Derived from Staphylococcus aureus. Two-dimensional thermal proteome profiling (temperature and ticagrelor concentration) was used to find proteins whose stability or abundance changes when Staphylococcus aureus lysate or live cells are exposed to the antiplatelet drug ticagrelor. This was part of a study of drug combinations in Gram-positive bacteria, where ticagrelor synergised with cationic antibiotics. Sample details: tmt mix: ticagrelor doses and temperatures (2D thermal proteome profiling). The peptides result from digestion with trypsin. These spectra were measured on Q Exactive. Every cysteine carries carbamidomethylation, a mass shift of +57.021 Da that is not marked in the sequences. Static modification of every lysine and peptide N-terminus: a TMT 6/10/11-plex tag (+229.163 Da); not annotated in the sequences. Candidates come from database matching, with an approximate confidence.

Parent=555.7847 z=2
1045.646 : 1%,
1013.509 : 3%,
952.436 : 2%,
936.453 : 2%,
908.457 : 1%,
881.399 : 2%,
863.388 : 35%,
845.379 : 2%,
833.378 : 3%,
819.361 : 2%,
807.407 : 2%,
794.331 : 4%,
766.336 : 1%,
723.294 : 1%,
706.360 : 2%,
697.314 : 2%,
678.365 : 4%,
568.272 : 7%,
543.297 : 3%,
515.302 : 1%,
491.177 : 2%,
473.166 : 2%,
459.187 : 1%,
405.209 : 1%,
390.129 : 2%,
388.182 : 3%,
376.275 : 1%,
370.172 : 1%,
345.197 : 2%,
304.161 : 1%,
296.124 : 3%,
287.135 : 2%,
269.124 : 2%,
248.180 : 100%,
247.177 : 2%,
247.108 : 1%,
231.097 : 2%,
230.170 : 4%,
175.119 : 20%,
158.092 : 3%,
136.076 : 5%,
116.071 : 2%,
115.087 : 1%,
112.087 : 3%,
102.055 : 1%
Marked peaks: 175.119 y1, 304.161 y2, 405.209 y3, 568.272 y4, 697.314 y5, 543.297 b3, 706.360 b4, 807.407 b5, 936.453 b6, 158.092 y1-NH3, 287.135 y2-NH3, 388.182 y3-NH3, 766.336 y6-H2O, 515.302 a3, 678.365 a4, 908.457 a6, 102.055 imm(E), 112.087 imm(R-NH3), 136.076 imm(Y), 230.170 cleaved tag
Candidate: PSEYTER
Confidence in the match: very strong
Mods: only the fixed ones | Elemental formula: C45[13C]4H76N11[15N]O17 | Calculated monoisotopic mass: 1109.5556 Da | Error: -0.7 ppm | Intensity explained: 27% | Bond coverage: 5 of 6 | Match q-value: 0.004 | Protein match: Global transcriptional regulator CodY (codY, P63843) | Organism: Staphylococcus aureus | Termini: one end was not made by the enzyme | Residues the ladder does not order: P1-S2